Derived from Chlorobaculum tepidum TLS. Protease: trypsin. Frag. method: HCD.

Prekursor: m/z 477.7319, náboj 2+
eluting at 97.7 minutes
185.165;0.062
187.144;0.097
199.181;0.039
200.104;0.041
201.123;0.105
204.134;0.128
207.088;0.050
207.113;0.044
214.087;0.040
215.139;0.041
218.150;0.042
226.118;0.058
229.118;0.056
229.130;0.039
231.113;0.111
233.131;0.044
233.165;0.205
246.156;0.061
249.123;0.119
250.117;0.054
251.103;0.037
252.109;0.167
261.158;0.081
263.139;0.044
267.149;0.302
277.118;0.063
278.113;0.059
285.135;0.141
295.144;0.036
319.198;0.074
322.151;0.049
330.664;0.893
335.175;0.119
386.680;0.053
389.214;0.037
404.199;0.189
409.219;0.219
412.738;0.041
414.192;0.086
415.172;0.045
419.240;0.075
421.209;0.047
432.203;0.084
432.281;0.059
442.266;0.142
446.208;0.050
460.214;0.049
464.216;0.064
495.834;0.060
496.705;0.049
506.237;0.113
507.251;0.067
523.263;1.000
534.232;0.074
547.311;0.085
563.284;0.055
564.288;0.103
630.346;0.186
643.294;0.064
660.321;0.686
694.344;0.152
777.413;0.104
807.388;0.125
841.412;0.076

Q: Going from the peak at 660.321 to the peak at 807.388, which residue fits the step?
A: Observed 147.067, residue mass 147.068, matched to phenylalanine (F).

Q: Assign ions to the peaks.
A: 246.156 (y2), 409.219 (y3), 523.263 (y4), 660.321 (y5), 330.664 (y5 2+), 807.388 (y6), 404.199 (y6 2+), 295.144 (b2), 432.203 (b3), 229.130 (y2-NH3), 506.237 (y4-NH3), 643.294 (y5-NH3), 322.151 (y5-NH3 2+), 414.192 (b3-H2O), 267.149 (a2), 250.117 (int(NY-CO)), 252.109 (int(HN)), 278.113 (int(NY)), 285.135 (int(FH)), 415.172 (int(HNY))

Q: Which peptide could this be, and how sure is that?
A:
1. FFHNYAR 99%

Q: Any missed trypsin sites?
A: Zero missed sites.